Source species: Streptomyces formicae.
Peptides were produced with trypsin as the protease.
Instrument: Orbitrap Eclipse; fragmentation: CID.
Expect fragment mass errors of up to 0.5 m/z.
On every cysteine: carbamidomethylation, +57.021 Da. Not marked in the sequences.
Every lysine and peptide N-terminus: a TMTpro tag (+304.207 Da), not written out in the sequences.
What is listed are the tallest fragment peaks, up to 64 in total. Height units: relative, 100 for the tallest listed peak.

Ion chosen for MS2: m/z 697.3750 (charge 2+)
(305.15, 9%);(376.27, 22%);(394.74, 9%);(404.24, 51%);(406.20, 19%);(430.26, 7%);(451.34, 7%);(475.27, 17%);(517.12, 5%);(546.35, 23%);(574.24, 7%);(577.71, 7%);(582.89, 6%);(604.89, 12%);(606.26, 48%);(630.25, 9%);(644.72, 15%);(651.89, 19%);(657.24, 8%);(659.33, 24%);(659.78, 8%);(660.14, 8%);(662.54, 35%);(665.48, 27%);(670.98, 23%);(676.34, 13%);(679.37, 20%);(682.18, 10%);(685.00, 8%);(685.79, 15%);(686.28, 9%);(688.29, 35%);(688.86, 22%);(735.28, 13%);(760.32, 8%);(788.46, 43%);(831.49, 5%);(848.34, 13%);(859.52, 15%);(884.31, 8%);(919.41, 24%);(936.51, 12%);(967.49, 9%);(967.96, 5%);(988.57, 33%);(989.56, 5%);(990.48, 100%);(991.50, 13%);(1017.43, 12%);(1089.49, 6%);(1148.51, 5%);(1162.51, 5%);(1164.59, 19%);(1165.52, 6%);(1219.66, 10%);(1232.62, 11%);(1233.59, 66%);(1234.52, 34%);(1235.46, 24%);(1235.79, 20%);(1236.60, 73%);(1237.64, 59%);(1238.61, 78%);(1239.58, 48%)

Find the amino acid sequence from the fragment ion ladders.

Given a precursor m/z of 697.3750 and a charge of 2+, the neutral mass equals 1392.735 Da.

From a start of water plus a proton (19.018), the y ions read from the C-terminal end:
y? 406.20: +387.18 = a gap, not read here
y? 606.26: +200.06 = a gap consistent with A + E, or L/I + S, or T + V
y? 735.28: +129.02 = E
y? 848.34: +113.06 = L/I
y? 919.41: +71.07 = A
y? 990.48: +71.07 = A
From the final y ion to the whole peptide (MH+): 403.26 = V with the terminal +304.21

We read the b series from the N-terminus, starting from a proton (1.007):
b1 404.24: +403.23 = V with the terminal +304.21
b2 475.27: +71.03 = A
b3 546.35: +71.08 = A
b4 659.33: +112.98 = L/I
b5 788.46: +129.13 = E
b6 859.52: +71.06 = A
b7 988.57: +129.05 = E
b8 1148.51: +159.94 = C(+57.02)
b9 1219.66: +71.15 = A
The whole peptide (MH+ - H2O) lies 156.07 above the last b ion, matching R

The matched peptide is VAALEAECAR, calculated mass 1392.736 Da. The mass differences alone cannot distinguish L from I.

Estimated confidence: 99%
Peak labels: {"990.48": "y9", "404.24": "b1", "606.26": "y5", "788.46": "b5", "688.29": "prec-H2O^2", "988.57": "b7", "659.33": "b4", "919.41": "y8", "546.35": "b3", "376.27": "a1", "406.20": "y3", "475.27": "b2", "859.52": "b6", "848.34": "y7", "735.28": "y6", "991.50": "y9 M+1", "1219.66": "b9", "451.34": "y8-H2O^2", "989.56": "b7 M+1", "517.12": "y4-H2O", "1148.51": "b8"}